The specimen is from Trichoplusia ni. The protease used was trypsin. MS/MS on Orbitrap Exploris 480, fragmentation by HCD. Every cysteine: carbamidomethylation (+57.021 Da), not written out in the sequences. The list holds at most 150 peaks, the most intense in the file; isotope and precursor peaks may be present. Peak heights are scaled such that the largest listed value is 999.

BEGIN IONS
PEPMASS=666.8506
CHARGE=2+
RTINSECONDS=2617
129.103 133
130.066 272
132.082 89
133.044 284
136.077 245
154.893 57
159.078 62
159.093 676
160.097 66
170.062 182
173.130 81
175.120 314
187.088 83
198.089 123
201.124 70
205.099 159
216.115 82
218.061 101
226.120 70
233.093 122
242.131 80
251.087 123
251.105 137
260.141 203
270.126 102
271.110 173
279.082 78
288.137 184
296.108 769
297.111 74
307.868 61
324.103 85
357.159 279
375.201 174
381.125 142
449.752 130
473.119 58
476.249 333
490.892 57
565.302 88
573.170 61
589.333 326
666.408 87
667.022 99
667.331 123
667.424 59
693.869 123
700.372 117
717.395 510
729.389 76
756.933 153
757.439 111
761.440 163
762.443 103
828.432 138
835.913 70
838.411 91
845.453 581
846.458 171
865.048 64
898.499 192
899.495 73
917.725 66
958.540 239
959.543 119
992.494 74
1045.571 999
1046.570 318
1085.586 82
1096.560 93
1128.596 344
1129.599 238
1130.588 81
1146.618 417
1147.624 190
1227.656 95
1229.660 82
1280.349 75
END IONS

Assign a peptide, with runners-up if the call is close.
WTSLQQLTAER (prob. 99%)

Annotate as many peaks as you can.
m/z 159.093: immonium W
m/z 160.097: immonium W iso1
m/z 173.130: int. SL-CO
m/z 175.120: y1
m/z 201.124: int. SL
m/z 260.141: a2
m/z 270.126: b2-H2O
m/z 288.137: b2
m/z 357.159: b3-H2O
m/z 375.201: y3
m/z 476.249: y4
m/z 565.302: y10-NH3++
m/z 589.333: y5
m/z 700.372: y6-NH3
m/z 717.395: y6
m/z 828.432: y7-NH3
m/z 845.453: y7
m/z 846.458: y7 iso1
m/z 958.540: y8
m/z 959.543: y8 iso1
m/z 1045.571: y9
m/z 1046.570: y9 iso1
m/z 1146.618: y10
m/z 1147.624: y10 iso1